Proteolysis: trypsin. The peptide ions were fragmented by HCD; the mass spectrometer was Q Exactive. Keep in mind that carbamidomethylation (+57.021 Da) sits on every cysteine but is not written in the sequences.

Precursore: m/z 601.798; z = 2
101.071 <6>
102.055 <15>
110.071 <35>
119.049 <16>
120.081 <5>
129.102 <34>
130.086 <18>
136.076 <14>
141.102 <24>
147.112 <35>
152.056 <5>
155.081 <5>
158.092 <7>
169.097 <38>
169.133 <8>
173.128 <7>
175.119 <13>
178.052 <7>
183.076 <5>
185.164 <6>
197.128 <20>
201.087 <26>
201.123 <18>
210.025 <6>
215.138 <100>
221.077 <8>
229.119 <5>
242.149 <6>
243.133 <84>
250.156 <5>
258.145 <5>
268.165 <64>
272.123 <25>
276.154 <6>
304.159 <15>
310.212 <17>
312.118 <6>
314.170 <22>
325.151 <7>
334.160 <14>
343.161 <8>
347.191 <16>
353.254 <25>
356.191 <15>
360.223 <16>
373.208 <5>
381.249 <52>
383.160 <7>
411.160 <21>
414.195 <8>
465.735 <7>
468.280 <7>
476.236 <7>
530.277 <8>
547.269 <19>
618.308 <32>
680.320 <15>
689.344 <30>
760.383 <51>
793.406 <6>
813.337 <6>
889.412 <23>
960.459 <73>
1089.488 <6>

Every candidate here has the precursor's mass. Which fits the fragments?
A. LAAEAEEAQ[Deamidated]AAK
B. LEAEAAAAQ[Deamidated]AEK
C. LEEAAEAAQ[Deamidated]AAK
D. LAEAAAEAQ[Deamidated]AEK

Option B, LEAEAAAAQ[Deamidated]AEK.

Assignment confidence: 0.99
Fragment annotation: {"102.055": "E immonium", "129.102": "y1-H2O", "130.086": "y1-NH3", "147.112": "y1", "183.076": "internal EA-H2O", "201.087": "internal EA", "215.138": "a2", "243.133": "b2", "258.145": "y2-H2O", "272.123": "internal AEA", "276.154": "y2", "314.170": "b3", "343.161": "internal AEAA", "347.191": "y3", "476.236": "y4", "547.269": "y5", "618.308": "y6", "689.344": "y7", "760.383": "y8", "960.459": "y10"}